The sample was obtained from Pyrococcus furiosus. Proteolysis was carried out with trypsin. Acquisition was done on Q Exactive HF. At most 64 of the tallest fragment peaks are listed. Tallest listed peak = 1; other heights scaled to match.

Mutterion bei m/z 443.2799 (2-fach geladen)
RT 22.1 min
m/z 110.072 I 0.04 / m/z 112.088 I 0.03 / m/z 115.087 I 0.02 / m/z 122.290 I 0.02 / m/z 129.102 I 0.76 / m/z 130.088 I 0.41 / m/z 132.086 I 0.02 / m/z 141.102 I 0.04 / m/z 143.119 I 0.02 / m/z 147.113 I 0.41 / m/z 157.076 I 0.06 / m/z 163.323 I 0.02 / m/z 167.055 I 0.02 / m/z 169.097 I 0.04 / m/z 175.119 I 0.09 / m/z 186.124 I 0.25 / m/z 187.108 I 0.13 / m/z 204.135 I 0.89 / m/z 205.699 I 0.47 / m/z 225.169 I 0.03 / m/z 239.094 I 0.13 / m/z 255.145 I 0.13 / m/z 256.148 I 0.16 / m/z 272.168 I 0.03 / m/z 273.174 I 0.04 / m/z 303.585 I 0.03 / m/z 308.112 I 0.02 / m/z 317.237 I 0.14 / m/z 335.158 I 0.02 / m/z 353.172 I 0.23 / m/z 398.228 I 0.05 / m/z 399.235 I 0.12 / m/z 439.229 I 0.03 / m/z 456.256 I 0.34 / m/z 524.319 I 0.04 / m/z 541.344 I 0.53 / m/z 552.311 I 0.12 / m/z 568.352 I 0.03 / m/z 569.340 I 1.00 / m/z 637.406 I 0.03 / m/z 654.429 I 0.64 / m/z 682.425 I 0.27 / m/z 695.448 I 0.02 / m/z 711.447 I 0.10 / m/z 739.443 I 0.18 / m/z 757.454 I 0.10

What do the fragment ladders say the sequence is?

Precursor m/z 443.2799, charge 2+, neutral mass 884.545 Da.

We read the b series from the N-terminus, starting from a proton (1.007):
b ion 399.235: +398.228 = a gap, left open
b ion 456.256: +57.021 = G
b ion 569.340: +113.084 = L/I
b ion 682.425: +113.085 = L/I
b ion 739.443: +57.018 = G
Whole peptide (MH+, less water) minus the last b ion: 128.10 = K

Partial sequence: [398.228]GLLGK. Read L as L or I.

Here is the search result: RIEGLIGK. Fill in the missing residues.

398.228: RIE, 398.228 by calculation
Calculated mass 884.544 Da; observed 884.545 Da.

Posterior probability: 0.99
Labelled peaks:
| m/z | ion |
|---|---|
| 147.113 | y1 |
| 204.135 | y2 |
| 399.235 | b3 |
| 456.256 | b4 |
| 569.340 | b5 |
| 682.425 | b6 |
| 739.443 | b7 |
| 129.102 | y1-18 |
| 130.088 | y1-17 |
| 186.124 | y2-18 |
| 187.108 | y2-17 |
| 711.447 | y7-18 |
| 439.229 | b4-17 |
| 552.311 | b5-17 |
| 541.344 | a5 |
| 654.429 | a6 |
| 112.088 | imm R-17 |